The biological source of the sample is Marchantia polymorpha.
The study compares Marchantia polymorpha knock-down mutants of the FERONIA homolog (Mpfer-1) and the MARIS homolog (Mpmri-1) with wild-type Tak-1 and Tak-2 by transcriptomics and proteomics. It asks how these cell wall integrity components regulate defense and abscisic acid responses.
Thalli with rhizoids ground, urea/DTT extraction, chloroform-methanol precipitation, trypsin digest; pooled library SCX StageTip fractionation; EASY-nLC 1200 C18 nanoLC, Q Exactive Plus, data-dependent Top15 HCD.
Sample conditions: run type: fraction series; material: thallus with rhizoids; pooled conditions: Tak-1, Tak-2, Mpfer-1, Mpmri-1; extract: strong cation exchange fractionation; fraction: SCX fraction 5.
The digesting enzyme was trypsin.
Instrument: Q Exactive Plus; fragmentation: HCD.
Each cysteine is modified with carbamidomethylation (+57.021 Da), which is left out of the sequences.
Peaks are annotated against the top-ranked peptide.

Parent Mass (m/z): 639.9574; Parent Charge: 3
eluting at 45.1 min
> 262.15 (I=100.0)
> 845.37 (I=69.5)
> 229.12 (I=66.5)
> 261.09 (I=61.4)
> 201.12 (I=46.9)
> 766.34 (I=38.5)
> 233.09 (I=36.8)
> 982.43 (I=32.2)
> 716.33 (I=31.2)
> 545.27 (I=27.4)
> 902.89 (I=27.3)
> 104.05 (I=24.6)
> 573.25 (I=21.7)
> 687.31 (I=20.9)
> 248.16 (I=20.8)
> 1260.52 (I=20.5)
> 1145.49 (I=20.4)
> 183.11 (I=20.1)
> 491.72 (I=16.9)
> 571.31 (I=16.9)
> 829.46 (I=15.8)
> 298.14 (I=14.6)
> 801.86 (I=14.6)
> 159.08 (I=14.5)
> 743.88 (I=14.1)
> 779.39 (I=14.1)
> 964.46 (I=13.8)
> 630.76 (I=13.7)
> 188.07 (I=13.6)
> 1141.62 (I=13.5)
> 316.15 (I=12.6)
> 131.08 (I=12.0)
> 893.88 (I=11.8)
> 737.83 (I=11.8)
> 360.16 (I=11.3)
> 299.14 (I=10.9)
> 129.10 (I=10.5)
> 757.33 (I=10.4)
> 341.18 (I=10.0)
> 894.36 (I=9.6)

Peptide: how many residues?
18 residues.

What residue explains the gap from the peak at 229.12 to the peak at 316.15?
The gap amounts to 87.03; the matching residue is serine (S) at residue mass 87.03.

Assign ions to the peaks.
{"262.15": "y2+ +SR", "716.33": "y7+", "845.37": "y8+ +E", "982.43": "y9+ +H", "491.72": "y9++", "1145.49": "y10+ +Y", "573.25": "y10++", "1260.52": "y11+ +D", "630.76": "y11++", "737.83": "y13++ +TI", "766.34": "y14++ +G", "801.86": "y15++ +A", "902.89": "y17++ +DS", "229.12": "b2+ +ID", "316.15": "b3+ +S", "687.31": "b13++", "757.33": "y14-H2O++", "893.88": "y17-H2O++", "894.36": "y17-NH3++", "298.14": "b3-H2O+", "201.12": "a2+", "131.08": "int(SA-CO)", "159.08": "int(SA)"}

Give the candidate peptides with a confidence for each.
IDSAGTIDYHEGNPADSR
Probability correct: 0.99
Other candidates: none close

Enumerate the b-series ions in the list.
b2, b3 and b13.